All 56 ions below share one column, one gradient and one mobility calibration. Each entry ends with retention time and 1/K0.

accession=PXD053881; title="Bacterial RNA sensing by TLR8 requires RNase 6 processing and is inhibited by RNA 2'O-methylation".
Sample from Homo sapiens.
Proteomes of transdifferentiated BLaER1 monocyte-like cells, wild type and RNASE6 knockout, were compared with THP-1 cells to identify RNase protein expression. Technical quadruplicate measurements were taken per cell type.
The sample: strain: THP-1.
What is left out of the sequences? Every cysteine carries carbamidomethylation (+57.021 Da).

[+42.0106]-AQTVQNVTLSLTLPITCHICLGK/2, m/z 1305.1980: 91.0 min, 1/K0 1.437
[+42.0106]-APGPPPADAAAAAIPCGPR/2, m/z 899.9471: 38.6 min, 1/K0 1.074
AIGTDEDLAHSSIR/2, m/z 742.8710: 28.0 min, 1/K0 1.042
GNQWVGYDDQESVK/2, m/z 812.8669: 36.2 min, 1/K0 1.032
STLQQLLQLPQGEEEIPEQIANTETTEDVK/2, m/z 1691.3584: 87.0 min, 1/K0 1.490
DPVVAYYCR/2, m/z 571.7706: 35.1 min, 1/K0 0.875
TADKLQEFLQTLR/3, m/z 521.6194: 75.5 min, 1/K0 0.791
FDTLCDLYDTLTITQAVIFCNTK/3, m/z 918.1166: 95.3 min, 1/K0 1.118
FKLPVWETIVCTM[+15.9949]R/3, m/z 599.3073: 77.4 min, 1/K0 0.804
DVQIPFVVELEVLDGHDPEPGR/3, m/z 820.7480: 91.0 min, 1/K0 0.938
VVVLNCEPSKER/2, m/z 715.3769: 16.6 min, 1/K0 1.013
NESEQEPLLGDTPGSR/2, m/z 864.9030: 36.8 min, 1/K0 1.037
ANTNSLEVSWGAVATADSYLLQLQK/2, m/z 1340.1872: 91.5 min, 1/K0 1.401
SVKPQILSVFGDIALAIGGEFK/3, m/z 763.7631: 95.2 min, 1/K0 0.958
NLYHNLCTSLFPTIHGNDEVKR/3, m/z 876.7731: 62.5 min, 1/K0 1.076
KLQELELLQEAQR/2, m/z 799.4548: 56.9 min, 1/K0 1.046
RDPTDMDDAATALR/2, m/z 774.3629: 33.5 min, 1/K0 1.002
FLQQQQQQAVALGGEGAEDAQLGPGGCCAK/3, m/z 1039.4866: 60.8 min, 1/K0 1.216
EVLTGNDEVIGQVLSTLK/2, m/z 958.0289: 87.2 min, 1/K0 1.157
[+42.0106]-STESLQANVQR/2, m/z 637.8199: 21.2 min, 1/K0 0.914
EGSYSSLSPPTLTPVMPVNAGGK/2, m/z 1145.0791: 73.9 min, 1/K0 1.228
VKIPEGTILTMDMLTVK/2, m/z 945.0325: 80.1 min, 1/K0 1.164
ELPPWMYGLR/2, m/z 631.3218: 77.9 min, 1/K0 0.913
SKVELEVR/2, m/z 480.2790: 11.5 min, 1/K0 0.808
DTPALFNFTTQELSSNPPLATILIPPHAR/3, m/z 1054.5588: 92.5 min, 1/K0 1.205
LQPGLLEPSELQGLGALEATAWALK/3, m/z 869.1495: 93.7 min, 1/K0 1.121
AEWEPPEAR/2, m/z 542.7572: 27.8 min, 1/K0 0.829
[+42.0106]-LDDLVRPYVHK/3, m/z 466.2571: 48.1 min, 1/K0 0.749
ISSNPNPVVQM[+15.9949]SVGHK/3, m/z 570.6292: 18.9 min, 1/K0 0.826
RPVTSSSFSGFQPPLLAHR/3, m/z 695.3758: 59.1 min, 1/K0 0.932
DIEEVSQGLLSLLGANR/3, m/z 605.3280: 94.8 min, 1/K0 0.886
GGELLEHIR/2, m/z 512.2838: 25.2 min, 1/K0 0.829
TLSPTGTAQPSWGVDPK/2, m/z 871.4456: 49.9 min, 1/K0 1.071
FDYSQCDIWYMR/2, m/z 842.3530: 73.9 min, 1/K0 1.060
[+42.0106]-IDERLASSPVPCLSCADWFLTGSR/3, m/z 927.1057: 75.9 min, 1/K0 1.022
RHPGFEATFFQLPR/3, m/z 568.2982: 63.2 min, 1/K0 0.806
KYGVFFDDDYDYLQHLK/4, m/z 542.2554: 73.8 min, 1/K0 0.794
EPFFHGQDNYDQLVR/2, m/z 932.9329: 57.4 min, 1/K0 1.075
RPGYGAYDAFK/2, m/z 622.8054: 25.3 min, 1/K0 0.957
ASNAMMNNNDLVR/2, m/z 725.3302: 30.0 min, 1/K0 0.979
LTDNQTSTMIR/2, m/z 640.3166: 20.9 min, 1/K0 0.919
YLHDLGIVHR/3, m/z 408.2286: 27.1 min, 1/K0 0.735
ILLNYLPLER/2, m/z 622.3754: 77.1 min, 1/K0 0.933
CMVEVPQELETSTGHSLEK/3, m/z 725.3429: 57.2 min, 1/K0 0.951
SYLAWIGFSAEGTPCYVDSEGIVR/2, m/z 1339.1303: 87.7 min, 1/K0 1.338
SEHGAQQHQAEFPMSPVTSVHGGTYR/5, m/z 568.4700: 35.3 min, 1/K0 0.881
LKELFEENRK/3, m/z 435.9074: 14.2 min, 1/K0 0.738
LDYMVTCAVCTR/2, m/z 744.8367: 51.4 min, 1/K0 1.011
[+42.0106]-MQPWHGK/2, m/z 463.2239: 25.1 min, 1/K0 0.788
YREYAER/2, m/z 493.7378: 6.2 min, 1/K0 0.829
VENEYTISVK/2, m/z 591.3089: 30.6 min, 1/K0 0.883
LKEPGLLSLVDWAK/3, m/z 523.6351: 82.9 min, 1/K0 0.801
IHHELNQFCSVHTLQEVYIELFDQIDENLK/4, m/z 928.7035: 95.0 min, 1/K0 0.993
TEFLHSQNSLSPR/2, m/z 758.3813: 27.7 min, 1/K0 1.004
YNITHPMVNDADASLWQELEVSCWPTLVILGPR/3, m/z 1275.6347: 94.4 min, 1/K0 1.157
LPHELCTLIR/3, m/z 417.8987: 49.6 min, 1/K0 0.720